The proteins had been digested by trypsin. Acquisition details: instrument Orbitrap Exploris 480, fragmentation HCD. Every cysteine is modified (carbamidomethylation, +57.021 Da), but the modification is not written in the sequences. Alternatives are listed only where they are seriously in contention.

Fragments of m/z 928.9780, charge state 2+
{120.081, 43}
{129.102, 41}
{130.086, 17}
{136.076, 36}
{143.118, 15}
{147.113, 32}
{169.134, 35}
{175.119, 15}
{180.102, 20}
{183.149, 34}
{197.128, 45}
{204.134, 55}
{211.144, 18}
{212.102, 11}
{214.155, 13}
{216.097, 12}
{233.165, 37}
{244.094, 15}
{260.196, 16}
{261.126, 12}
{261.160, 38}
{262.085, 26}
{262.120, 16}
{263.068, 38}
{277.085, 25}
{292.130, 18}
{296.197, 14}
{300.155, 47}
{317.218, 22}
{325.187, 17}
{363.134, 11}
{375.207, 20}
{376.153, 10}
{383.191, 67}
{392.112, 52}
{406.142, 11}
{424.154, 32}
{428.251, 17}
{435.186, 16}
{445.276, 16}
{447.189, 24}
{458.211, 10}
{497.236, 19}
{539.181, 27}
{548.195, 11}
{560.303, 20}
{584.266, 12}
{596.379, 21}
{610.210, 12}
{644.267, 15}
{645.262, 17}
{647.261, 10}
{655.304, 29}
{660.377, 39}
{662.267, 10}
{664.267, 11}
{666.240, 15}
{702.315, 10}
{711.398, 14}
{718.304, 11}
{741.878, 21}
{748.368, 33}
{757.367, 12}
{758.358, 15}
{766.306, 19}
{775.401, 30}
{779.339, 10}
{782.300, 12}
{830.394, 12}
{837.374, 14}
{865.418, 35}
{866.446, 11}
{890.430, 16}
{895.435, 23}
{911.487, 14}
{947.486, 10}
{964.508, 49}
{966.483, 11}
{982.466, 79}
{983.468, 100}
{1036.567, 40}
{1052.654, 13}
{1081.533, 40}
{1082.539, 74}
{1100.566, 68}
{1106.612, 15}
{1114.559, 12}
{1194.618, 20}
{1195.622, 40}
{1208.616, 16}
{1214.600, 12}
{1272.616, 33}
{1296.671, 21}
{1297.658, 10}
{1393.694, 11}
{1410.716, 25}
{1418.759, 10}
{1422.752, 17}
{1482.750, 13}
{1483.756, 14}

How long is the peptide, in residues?
The peptide has 17 residues.

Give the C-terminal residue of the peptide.
Lysine (K)

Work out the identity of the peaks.
147.113 [y1 +K], 260.196 [y2 +I], 660.377 [y6], 775.401 [y7 +N[Deamidated]], 890.430 [y8 +D], 1100.566 [y10 +PL], 1272.616 [y12 +GD], 1482.750 [y14 +PL], 741.878 [y14++], 261.160 [b2 +IF], 375.207 [b3 +N], 129.102 [y1-H2O], 130.086 [y1-NH3], 596.379 [y6-CH4SO], 1036.567 [y10-CH4SO], 1208.616 [y12-CH4SO], 1418.759 [y14-CH4SO], 233.165 [a2], 325.187 [internal NPL], 383.191 [internal PLGD], 120.081 [imm. F], 1483.756 [y14 13C]

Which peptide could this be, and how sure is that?
IFNPLGDPLDN[Deamidated]GPM[Oxidation]VIK
Match confidence: strong